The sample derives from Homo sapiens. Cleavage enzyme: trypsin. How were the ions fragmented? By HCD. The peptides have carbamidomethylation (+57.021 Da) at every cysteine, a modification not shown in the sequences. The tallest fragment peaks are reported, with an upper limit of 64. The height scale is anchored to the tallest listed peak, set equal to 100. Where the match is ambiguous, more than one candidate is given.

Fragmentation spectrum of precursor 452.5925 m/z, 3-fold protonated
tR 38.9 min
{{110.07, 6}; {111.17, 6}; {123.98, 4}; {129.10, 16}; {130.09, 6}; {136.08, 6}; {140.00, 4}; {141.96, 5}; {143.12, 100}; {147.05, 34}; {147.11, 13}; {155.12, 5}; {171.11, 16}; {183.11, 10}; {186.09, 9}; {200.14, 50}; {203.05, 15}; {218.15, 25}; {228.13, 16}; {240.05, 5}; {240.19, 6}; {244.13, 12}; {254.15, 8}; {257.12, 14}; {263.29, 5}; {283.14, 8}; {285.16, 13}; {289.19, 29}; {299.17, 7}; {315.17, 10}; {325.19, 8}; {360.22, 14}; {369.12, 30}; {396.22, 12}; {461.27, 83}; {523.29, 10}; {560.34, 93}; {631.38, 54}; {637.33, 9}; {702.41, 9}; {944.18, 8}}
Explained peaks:
129.10,y1-H2O
130.09,y1-NH3
143.12,a2
147.11,y1
171.11,b2
186.09,internal AN
200.14,y2-H2O
218.15,y2
228.13,internal LN
244.13,internal TAA
257.12,internal AAN
285.16,b3
289.19,y3
299.17,internal NLA
315.17,internal TAAA
360.22,y4
461.27,y5
523.29,b6-NH3
560.34,y6
631.38,y7
637.33,b7-NH3
702.41,y8
Peptide: GLNLAANAAVTAAAK (prob. 99%)
Modifications: none | Mass error: -0.9 ppm | Bonds covered: 10 of 14 | From protein: Receptor expression-enhancing protein 2 (REEP2, Q9BRK0)